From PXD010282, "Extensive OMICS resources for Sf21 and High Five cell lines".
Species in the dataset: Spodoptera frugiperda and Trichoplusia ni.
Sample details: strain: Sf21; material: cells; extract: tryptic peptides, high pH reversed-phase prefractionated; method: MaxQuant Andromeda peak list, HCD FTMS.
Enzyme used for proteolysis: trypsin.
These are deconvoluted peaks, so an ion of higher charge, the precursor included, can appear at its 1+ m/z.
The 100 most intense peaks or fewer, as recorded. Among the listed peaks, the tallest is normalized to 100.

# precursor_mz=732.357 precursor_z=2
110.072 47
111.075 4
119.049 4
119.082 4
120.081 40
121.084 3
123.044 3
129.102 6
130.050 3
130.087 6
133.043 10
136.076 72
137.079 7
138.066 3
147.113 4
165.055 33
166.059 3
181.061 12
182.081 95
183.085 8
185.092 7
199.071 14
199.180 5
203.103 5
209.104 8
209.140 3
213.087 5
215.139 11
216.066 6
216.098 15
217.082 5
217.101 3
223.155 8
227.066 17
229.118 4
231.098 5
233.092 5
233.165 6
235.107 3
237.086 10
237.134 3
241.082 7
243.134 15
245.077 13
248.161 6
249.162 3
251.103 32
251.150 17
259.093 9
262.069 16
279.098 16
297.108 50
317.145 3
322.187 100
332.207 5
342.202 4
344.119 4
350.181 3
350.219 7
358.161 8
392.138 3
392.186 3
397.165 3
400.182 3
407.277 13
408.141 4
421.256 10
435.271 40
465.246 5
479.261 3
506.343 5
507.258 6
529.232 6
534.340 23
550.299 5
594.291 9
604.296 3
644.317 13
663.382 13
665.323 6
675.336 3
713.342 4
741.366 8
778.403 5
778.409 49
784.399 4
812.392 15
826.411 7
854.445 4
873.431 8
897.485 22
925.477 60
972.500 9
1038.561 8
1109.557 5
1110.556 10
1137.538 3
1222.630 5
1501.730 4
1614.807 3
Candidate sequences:
  IAHIVEDFLEDY 0.99
Chemical formula: C68H98N14O22
Calculated monoisotopic mass: 1462.6980 Da
Intensity explained: 65%
Cleavages seen: 9 of 11
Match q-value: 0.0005
Source protein: Probable serine hydrolase (LOC118269077, A0A2H1W9W4)
Species: Spodoptera frugiperda
Matched peaks:
* 322.187 = b3+
* 182.081 = y1+
* 136.076 = Y immonium
* 925.477 = b8+
* 297.108 = y2+
* 778.409 = b7+
* 110.072 = H immonium
* 120.081 = F immonium
* 435.271 = b4+
* 534.340 = b5+
* 897.485 = a8+
* 251.150 = HI internal
* 227.066 = ED-H2O internal
* 279.098 = y2-H2O+
* 243.134 = LE internal
* 245.077 = ED internal
* 407.277 = a4+
* 663.382 = b6+
* 215.139 = LE-CO internal
* 421.256 = AHIV internal
* 183.085 = y1+ iso1
* 223.155 = HI-CO internal
* 358.161 = LED internal
* 1038.561 = b9+
* 209.104 = AH internal
* 350.219 = HIV internal
* 137.079 = Y immonium iso1
* 506.343 = a5+
* 217.082 = ED-CO internal
* 342.202 = IVE internal
* 229.118 = VE internal
* 408.141 = y3-H2O+
* 111.075 = H immonium iso1
* 479.261 = HIVE internal
* 121.084 = F immonium iso1